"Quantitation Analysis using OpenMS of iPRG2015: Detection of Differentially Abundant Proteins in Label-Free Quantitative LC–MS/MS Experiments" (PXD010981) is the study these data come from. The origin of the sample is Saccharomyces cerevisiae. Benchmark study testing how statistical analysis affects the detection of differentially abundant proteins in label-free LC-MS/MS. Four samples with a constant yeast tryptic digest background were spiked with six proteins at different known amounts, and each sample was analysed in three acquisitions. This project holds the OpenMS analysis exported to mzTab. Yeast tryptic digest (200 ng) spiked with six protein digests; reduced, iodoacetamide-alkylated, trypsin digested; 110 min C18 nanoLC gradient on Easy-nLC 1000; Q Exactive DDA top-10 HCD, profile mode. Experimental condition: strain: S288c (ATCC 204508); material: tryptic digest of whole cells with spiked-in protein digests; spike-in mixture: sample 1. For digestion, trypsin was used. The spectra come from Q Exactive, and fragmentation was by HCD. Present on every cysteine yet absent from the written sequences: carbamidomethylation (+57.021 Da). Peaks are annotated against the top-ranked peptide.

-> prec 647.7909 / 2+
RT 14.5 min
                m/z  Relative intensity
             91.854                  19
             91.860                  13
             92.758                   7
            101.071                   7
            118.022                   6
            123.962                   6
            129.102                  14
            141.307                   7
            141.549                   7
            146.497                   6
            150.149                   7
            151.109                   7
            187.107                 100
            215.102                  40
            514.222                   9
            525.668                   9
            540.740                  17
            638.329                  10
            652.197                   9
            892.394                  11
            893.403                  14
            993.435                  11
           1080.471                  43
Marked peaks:
m/z 892.394: y7
m/z 993.435: y8
m/z 1080.471: y9
m/z 540.740: y9²⁺
m/z 215.102: b2
m/z 129.102: y1-H2O
m/z 187.107: a2
Possible peptides:
  DVSTEDDETRK (0.90)
Modified residues: none; Calculated monoisotopic mass: 1293.5685 Da; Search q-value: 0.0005; From protein: Vacuolar protein sorting-associated protein 4 (VPS4, P52917); Position in protein: 362-372; Organism: Saccharomyces cerevisiae; Precursor neutral mass: 1293.567 Da; Order taken from the database: D1-V2, E5-K11